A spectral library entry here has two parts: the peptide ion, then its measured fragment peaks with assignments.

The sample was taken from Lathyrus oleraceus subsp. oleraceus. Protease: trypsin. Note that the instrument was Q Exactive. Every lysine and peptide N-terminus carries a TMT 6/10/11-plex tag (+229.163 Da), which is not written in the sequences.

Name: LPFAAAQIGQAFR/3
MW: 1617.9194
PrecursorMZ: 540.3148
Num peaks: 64
110.072 3
115.087 6 internal AA-CO
120.081 26 immonium F
136.076 4
143.081 6 internal AA
158.092 8 y1-NH3
169.061 3
173.149 4
175.119 17 y1
186.087 16 internal GQ
190.097 4
191.118 5 internal FA-CO
196.144 4
197.128 4
200.103 10 internal AQ
214.155 3
217.133 4 internal PF-CO
219.113 5 internal FA
230.170 46 intact tag
245.128 5 internal PF
251.248 11
253.242 10
253.254 11
255.248 9
255.261 10
257.124 15 internal GQA
257.255 8
257.268 7
259.262 8
261.269 7
299.171 9 internal QIG
305.160 12 y2-NH3
315.259 21 a1
316.165 6 internal PFA
317.202 12
322.188 4 y2
343.254 68 b1
376.197 8 y3-NH3
376.275 8
386.259 7
387.202 4 internal PFAA
393.225 8 y3
440.307 14 b2
490.317 5
521.283 4 y4
559.379 14 a3
561.278 6 y5-NH3
561.324 5
577.353 10
578.304 71 y5
587.375 64 b3
630.417 16 a4
658.412 100 b4
675.366 14
691.391 31 y6
701.457 8 a5
724.418 6
729.448 51 b5
800.487 13 b6
801.435 5
802.424 13 y7-NH3
819.448 15 y7
890.484 6 y8
928.547 6 b7
Estimated probability: 0.99